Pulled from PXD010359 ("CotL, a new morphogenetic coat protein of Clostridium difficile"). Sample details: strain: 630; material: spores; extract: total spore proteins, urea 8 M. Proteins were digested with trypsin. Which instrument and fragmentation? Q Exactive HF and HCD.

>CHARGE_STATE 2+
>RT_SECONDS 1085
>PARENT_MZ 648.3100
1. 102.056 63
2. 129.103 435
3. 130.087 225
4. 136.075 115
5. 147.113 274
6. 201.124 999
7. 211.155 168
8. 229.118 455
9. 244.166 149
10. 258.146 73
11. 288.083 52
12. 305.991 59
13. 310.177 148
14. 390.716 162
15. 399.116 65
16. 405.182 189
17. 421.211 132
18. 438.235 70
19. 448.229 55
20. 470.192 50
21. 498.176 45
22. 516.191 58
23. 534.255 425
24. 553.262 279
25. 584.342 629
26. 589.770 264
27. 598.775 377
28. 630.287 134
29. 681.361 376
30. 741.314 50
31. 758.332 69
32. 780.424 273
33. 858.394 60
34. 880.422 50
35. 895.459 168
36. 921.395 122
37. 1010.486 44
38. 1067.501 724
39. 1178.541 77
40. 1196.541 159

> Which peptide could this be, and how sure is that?
1) VEGDDVKDQYK (confident)

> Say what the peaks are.
102.056 is imm(E), 129.103 is y(1)-H2O, 130.087 is y(1)-NH3, 136.075 is imm(Y), 147.113 is y(1), 201.124 is a(2), 229.118 is b(2), 258.146 is a(3), 288.083 is GDD internal, 310.177 is y(2), 390.716 is y(6)++, 421.211 is y(3)-NH3, 438.235 is y(3), 448.229 is y(7)++, 516.191 is b(5), 534.255 is y(9)++, 553.262 is y(4), 589.770 is y(10)-H2O++, 598.775 is y(10)++, 681.361 is y(5), 780.424 is y(6), 858.394 is b(8), 895.459 is y(7), 1010.486 is y(8), 1067.501 is y(9), 1178.541 is y(10)-H2O, 1196.541 is y(10)